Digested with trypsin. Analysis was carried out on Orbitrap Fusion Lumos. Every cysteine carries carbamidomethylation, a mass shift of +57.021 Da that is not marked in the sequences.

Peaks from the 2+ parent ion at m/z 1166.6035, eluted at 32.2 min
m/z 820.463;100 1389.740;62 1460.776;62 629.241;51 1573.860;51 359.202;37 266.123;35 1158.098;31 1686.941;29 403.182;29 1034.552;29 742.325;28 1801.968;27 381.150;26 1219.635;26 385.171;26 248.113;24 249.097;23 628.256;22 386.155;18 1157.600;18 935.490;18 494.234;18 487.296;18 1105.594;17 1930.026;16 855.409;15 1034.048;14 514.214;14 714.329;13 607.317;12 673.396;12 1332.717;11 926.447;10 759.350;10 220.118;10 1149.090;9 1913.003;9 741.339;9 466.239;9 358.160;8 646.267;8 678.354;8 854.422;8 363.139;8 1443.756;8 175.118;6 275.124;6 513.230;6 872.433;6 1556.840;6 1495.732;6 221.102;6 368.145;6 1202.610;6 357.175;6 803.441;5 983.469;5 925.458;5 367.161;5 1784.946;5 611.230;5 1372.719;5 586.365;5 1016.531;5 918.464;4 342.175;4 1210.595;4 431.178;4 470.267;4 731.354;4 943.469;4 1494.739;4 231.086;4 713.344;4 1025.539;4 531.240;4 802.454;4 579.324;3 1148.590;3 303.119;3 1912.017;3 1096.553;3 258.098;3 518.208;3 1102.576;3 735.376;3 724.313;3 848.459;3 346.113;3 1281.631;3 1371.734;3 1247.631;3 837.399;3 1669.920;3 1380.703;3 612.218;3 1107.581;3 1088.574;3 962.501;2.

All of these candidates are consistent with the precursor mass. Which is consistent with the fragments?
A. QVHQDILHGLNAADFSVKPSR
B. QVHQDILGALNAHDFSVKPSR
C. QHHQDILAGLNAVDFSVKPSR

Answer: C
Ion types: b and y; matched: 8 for A, 9 for B and 26 for C.

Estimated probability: 99%
Peak identities: 175.118 y1+; 248.113 b2-H2O+; 249.097 b2-NH3+; 266.123 b2+; 275.124 int HH; 342.175 y3-NH3+; 357.175 int QDI; 359.202 y3+; 381.150 int HQD; 385.171 b3-H2O+; 386.155 b3-NH3+; 403.182 b3+; 470.267 y4-NH3+; 487.296 y4+; 494.234 int HQDI; 513.230 b4-H2O+; 514.214 b4-NH3+; 518.208 int HHQD; 531.240 b4+; 586.365 y5+; 628.256 b5-H2O+; 629.241 b5-NH3+; 646.267 b5+; 673.396 y6+; 731.354 a6+; 741.339 b6-H2O+; 742.325 b6-NH3+; 759.350 b6+; 802.454 y7-H2O+; 803.441 y7-NH3+; 820.463 y7+; 854.422 b7-H2O+; 855.409 b7-NH3+; 872.433 b7+; 918.464 y8-NH3+; 925.458 b8-H2O+; 926.447 b8-NH3+; 935.490 y8+; 943.469 b8+; 983.469 b9-NH3+; 1025.539 y19-NH3++; 1034.048 y19++; 1034.552 y9+; 1088.574 y10-NH3+; 1096.553 b10-NH3+; 1102.576 y20++; 1105.594 y10+; 1157.600 p-H2O++; 1158.098 p-NH3++; 1202.610 y11-NH3+; 1210.595 b11-NH3+; 1219.635 y11+; 1281.631 b12-NH3+; 1332.717 y12+; 1371.734 y13-H2O+; 1372.719 y13-NH3+; 1380.703 b13-NH3+; 1389.740 y13+; 1443.756 y14-NH3+; 1460.776 y14+; 1494.739 b14-H2O+; 1495.732 b14-NH3+; 1556.840 y15-NH3+; 1573.860 y15+; 1669.920 y16-NH3+; 1686.941 y16+; 1784.946 y17-NH3+; 1801.968 y17+; 1912.017 y18-H2O+; 1913.003 y18-NH3+; 1930.026 y18+